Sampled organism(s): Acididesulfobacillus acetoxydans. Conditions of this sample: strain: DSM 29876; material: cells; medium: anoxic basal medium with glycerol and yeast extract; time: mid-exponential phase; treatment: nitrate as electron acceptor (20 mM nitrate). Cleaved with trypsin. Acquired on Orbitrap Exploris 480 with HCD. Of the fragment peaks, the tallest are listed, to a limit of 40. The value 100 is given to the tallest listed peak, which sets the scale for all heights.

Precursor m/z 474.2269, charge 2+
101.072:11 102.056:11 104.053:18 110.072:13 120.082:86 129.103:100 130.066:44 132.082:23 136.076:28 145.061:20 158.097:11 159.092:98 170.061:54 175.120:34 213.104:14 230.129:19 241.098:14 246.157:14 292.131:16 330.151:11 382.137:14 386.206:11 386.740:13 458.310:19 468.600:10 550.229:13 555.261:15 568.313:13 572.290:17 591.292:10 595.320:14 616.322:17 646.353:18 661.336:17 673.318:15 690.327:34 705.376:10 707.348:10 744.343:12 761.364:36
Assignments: y6 = 690.327, y7 = 761.364, b5 = 572.290, y7-17 = 744.343, b5-17 = 555.261, a2 = 230.129, internal-AGKE = 386.206, E immonium = 102.056, W immonium = 159.092
Putative IDs:
#1 WAGKEWNG: strong
Chemical formula: C44H58N12O12 | Bond coverage: 3 of 7 | Protein match: Beta-ketoacyl-[acyl-carrier-protein] synthase III (fabH, A0A8S0X6P8) | Protein positions: 326-333 | Neutral mass: 946.439 Da | Order not fixed by the main ion series: G3-E5, W6-G8